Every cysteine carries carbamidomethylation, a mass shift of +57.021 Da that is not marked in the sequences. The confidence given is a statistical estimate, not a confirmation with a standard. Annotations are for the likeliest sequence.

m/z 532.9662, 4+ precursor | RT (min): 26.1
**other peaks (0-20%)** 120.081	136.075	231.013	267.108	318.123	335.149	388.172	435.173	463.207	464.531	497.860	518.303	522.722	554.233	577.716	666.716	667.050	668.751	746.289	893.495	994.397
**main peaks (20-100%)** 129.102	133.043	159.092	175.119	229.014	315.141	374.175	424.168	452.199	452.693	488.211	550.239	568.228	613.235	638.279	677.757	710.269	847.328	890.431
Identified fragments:
imm. F: 120.081
imm. C(cam): 133.043
imm. W: 159.092
y1: 175.119
y4-NH3++: 267.108
b2: 315.141
y2-NH3: 318.123
y2: 335.149
b5++: 388.172
y6++: 424.168
b3-NH3: 435.173
b3: 452.199
b6++: 452.693
y3: 463.207
b7++: 488.211
y11+++: 497.860
y4: 550.239
b8++: 568.228
y8++: 577.716
y9++: 613.235
b4: 638.279
y10-H2O++: 668.751
y10++: 677.757
y5: 710.269
y11++: 746.289
y6: 847.328
y7: 994.397
Suggested sequence: [Carbamyl]-DRHWHEACFHCSQCR
Match confidence: high
Calculated mass: 2127.8323 Da
Precursor mass error: +1.6 ppm
Share of listed intensity explained: 73%
Observed mass: 2127.836 Da
Residues the ladder does not order: D1-R2

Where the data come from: Source organism: Homo sapiens. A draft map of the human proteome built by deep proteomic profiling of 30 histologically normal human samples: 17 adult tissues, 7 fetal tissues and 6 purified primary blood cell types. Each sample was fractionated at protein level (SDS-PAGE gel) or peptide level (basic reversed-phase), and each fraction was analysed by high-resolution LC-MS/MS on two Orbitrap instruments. Conditions of this sample: clinical group: histologically normal; time: fetal; material: heart; extract: basic reversed-phase peptide fractionation; method: basic reversed-phase fractionation, LTQ Orbitrap Elite; fraction: 27. For digestion, trypsin was used. Acquired with HCD fragmentation.